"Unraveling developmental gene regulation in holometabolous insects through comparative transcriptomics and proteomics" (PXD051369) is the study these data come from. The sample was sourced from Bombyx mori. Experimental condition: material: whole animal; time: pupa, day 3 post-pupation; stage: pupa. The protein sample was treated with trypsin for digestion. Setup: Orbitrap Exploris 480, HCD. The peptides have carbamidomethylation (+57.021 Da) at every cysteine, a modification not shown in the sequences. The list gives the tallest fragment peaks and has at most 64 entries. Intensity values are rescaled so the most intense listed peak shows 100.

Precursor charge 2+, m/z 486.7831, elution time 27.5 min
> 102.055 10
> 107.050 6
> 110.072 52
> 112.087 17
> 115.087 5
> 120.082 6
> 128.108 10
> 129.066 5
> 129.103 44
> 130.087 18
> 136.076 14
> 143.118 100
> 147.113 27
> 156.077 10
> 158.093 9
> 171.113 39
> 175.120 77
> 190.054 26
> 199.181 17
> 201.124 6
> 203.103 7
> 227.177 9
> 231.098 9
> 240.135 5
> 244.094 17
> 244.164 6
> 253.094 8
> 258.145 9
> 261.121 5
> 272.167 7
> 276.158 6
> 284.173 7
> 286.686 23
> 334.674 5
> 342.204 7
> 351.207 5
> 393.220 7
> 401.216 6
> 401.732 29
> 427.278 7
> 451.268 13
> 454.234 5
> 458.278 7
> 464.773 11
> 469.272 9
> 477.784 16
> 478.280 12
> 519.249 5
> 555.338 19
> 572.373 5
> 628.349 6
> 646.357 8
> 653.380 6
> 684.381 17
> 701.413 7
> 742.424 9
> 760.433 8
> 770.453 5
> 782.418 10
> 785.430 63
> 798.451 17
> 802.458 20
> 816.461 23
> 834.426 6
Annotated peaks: 175.12 -> y(1); 286.69 -> y(4)²⁺; 701.41 -> y(5); 351.21 -> y(5)²⁺; 802.46 -> y(6); 401.73 -> y(6)²⁺; 451.27 -> y(7)²⁺; 171.11 -> b(2); 798.45 -> b(7); 158.09 -> y(1)-NH3; 427.28 -> y(3)-NH3; 555.34 -> y(4)-NH3; 684.38 -> y(5)-NH3; 342.20 -> y(5)-H2O²⁺; 785.43 -> y(6)-NH3; 393.22 -> y(6)-NH3²⁺; 143.12 -> a(2); 244.16 -> a(3); 770.45 -> a(7); 477.78 -> precursor-H2O²⁺; 201.12 -> internal VT; 203.10 -> internal TE-CO; 231.10 -> internal TE; 102.06 -> imm(E); 112.09 -> imm(R-NH3)
Best candidate: AVTEQLRR (confidence 98%)
Chemical formula: C40H73N15O13 | Calculated monoisotopic mass: 971.5512 Da | Precursor mass error: +0.4 ppm | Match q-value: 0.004 | Protein's organism: Bombyx mori | Precursor neutral mass: 971.552 Da